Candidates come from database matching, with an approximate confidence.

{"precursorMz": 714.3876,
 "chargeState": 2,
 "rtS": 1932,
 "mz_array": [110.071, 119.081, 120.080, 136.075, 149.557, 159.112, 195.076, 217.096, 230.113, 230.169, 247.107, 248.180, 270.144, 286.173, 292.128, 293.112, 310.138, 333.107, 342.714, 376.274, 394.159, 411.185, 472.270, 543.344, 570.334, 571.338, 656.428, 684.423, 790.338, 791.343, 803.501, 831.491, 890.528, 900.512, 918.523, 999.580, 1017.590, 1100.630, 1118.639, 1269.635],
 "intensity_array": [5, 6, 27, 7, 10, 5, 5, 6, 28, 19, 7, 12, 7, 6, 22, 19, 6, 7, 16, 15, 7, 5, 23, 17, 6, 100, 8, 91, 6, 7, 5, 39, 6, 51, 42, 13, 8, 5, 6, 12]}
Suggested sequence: (tmt)-GANVIFSVTQY
Conf.: 99%
Formula: C63[13C]4H103N14[15N]O19; Theoretical neutral mass: 1426.7659 Da; Error: -3.7 ppm; Intensity explained: 80%; Bonds covered: 7 of 10; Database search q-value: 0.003; Measured neutral mass: 1426.761 Da; Peptide ends: one end was not made by the enzyme; Stretches of unproven order: G1-N3, Q10-Y11
Peaks accounted for: 571.338 -> b4+; 684.423 -> b5+; 900.512 -> b7-H2O+; 918.523 -> b7+; 831.491 -> b6+; 230.113 -> internal TQ; 120.080 -> immonium F; 472.270 -> b3+; 292.128 -> y2-H2O+; 230.169 -> cleaved tag; 293.112 -> y2-NH3+; 543.344 -> a4+; 999.580 -> b8-H2O+; 656.428 -> a5+; 1017.590 -> b8+; 136.075 -> immonium Y; 394.159 -> y3-NH3+; 1118.639 -> b9+; 890.528 -> a7+; 310.138 -> y2+; 803.501 -> a6+; 1100.630 -> b9-H2O+; 411.185 -> y3+

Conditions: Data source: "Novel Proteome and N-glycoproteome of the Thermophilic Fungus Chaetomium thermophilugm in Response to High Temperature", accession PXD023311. Sample from Thermochaetoides thermophila. Sample details: strain: CGMCC 3.17990; material: mycelium; medium: CCM medium; time: 3 days growth; temperature: 30, 50 and 55 °C mixed in one TMT set; fraction: 17. Digestion enzyme: trypsin. Precursors were fragmented using HCD; instrument: Q Exactive Plus.